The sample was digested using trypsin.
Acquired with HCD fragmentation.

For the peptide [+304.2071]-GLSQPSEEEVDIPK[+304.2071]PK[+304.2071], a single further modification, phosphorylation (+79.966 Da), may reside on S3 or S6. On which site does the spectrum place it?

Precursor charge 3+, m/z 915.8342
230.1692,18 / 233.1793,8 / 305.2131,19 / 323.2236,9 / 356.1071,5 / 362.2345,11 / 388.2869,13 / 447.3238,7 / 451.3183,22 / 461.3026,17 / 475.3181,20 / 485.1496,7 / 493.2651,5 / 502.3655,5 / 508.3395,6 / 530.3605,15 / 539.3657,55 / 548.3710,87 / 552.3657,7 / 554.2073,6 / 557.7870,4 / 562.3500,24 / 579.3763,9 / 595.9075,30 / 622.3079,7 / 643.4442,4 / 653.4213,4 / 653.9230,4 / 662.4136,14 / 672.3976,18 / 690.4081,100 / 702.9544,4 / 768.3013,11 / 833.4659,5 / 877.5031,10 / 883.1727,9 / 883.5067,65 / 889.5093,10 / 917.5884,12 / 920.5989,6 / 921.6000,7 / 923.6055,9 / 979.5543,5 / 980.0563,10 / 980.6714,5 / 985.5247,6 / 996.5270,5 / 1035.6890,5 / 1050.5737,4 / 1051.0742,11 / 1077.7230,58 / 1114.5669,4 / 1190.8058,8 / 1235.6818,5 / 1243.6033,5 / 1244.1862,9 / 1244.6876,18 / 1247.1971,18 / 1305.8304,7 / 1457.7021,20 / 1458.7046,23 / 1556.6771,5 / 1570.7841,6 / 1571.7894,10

The modification is located at S6, i.e. [+304.2071]-GLSQPS[+79.9663]EEEVDIPK[+304.2071]PK[+304.2071]. Evidence: b3+ at 562.3500 and b4+ at 690.4081. Fits S6. Does not fit S3.

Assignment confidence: confident, 99%
Peak identities:
y1+ 451.32
y2+ 548.37
y3+ 980.67
y4+ 1077.72
y4++ 539.37
y5+ 1190.81
y5++ 595.91
y6+ 1305.83
y6++ 653.42
y7++ 702.95
b1+ 362.23
b2+ 475.32
b3+ 562.35
b4+ 690.41
y2-H2O+ 530.36
y12-H3PO4++ 979.55
b4-H2O+ 672.40
b7-H3PO4+ 985.52
b8-H3PO4+ 1114.57
b9-H3PO4+ 1243.60
b11-H3PO4+ 1457.70
b12-H3PO4+ 1570.78
b14-H3PO4++ 1050.57
a2+ 447.32
a4+ 662.41
precursor-H3PO4+++ 883.17
internal IPK[+304.2071] 643.44
tag ion 305.21
y6++ 13C 653.92
y12-H3PO4++ 13C 980.06
b11-H3PO4+ 13C 1458.70
b12-H3PO4+ 13C 1571.79